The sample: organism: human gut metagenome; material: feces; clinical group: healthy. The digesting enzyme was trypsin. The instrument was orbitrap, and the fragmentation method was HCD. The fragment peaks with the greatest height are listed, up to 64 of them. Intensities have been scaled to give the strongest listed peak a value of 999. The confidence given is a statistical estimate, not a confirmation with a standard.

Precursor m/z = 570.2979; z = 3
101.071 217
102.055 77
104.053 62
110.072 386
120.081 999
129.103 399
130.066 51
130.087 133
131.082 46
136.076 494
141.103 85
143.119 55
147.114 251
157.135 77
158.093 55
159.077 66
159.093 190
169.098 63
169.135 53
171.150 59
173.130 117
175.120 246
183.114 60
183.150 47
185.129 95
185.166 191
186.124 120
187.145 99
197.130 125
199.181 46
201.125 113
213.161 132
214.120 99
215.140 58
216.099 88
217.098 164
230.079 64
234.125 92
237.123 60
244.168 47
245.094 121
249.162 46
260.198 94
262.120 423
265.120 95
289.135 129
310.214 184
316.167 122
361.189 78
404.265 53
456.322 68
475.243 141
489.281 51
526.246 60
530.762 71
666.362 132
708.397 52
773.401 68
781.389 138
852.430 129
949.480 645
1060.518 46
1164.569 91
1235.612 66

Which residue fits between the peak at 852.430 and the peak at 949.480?
Peak-to-peak difference 97.050; matches proline (P), residue mass 97.053.

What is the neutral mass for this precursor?
Computed: 1707.872 Da. Method: (m/z − 1.00728) × 3.

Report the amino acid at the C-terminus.
Lysine, symbol K.

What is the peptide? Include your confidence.
* FNVLASQPADFDRTK (99%)

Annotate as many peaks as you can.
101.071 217 Imm-Q
102.055 77 none
104.053 62 none
110.072 386 none
120.081 999 Imm-F
129.103 399 y1-H2O
130.066 51 none
130.087 133 y1-NH3
131.082 46 int(AS-CO)
136.076 494 none
141.103 85 int(PA-CO)
143.119 55 none
147.114 251 y1
157.135 77 int(LA-CO)
158.093 55 none
159.077 66 int(AS)
159.093 190 none
169.098 63 int(PA)
169.135 53 none
171.150 59 none
173.130 117 none
175.120 246 none
183.114 60 none
183.150 47 none
185.129 95 int(LA)
185.166 191 int(VL-CO)
186.124 120 int(NV-CO)
187.145 99 none
197.130 125 none
199.181 46 none
201.125 113 none
213.161 132 int(VL)
214.120 99 int(NV)
215.140 58 none
216.099 88 int(SQ)
217.098 164 none
230.079 64 none
234.125 92 a2
237.123 60 none
244.168 47 none
245.094 121 b2-NH3
249.162 46 none
260.198 94 none
262.120 423 b2
265.120 95 none
289.135 129 none
310.214 184 none
316.167 122 none
361.189 78 b3
404.265 53 y3
456.322 68 none
475.243 141 y8 2+
489.281 51 none
526.246 60 none
530.762 71 y9-NH3 2+
666.362 132 y5
708.397 52 none
773.401 68 none
781.389 138 y6
852.430 129 y7
949.480 645 y8
1060.518 46 y9-NH3
1164.569 91 y10
1235.612 66 y11

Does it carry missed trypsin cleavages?
Yes; the enzyme missed 1, after R13.

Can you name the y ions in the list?
y1, y3, y5, y6, y7, y8, y10 and y11.

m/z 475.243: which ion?
m/z 475.243 represents y8 2+, namely the last 8 residues (PADFDRTK), charge 2+.